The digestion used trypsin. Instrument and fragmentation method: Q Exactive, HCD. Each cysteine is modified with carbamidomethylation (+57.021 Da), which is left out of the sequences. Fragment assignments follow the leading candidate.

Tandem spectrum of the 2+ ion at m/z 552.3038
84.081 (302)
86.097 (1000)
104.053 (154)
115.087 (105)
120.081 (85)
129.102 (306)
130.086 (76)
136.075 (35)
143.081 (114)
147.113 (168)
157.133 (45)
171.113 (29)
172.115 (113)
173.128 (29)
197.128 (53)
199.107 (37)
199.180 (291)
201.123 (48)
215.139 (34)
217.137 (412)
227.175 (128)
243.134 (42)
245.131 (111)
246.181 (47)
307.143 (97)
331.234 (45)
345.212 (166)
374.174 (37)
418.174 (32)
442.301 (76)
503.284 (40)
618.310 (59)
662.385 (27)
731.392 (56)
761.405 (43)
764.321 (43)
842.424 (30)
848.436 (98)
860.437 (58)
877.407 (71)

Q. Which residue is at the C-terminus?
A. Lysine, symbol K.

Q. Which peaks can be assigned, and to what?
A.
m/z 147.113: y1 +K
m/z 331.234: y3 +AL
m/z 761.405: y7
m/z 848.436: y8 +S
m/z 143.081: b2 +AA
m/z 129.102: y1-H2O
m/z 130.086: y1-NH3
m/z 115.087: a2
m/z 84.081: imm. K-NH3
m/z 86.097: imm. L/I

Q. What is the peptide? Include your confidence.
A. {"AALSSDVEALK": 0.99}

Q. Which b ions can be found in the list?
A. b2.

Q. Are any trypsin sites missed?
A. The peptide contains none.

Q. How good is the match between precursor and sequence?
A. The theoretical m/z is 552.3008, which gives an error of +5.5 ppm.